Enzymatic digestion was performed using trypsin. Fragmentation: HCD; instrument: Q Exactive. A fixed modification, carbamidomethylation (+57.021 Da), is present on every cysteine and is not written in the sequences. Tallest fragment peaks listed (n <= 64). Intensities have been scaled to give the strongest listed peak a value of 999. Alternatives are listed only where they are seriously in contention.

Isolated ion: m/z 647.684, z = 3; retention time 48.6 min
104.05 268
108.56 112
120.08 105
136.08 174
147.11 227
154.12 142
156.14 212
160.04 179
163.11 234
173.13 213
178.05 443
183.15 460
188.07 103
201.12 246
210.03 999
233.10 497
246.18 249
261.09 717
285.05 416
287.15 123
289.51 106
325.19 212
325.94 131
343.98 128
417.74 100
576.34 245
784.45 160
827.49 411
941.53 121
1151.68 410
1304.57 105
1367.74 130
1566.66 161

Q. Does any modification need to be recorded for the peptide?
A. No modifications to list.

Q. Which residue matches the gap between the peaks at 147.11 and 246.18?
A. The gap is 99.07, which matches valine (V), residue mass 99.07.

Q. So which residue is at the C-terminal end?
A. K = lysine.

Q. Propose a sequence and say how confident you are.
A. {"MEISLSEPLNPIKQDVK": "firm"}

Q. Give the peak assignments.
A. y1+ 147.11 | y2+ 246.18 | y7+ 827.49 | y8+ 941.53 | y10+ 1151.68 | y10++ 576.34 | y12+ 1367.74 | y14++ 784.45 | b2+ 261.09 | a2+ 233.10 | IS-CO internal 173.13 | IS internal 201.12 | PLN internal 325.19 | immonium M 104.05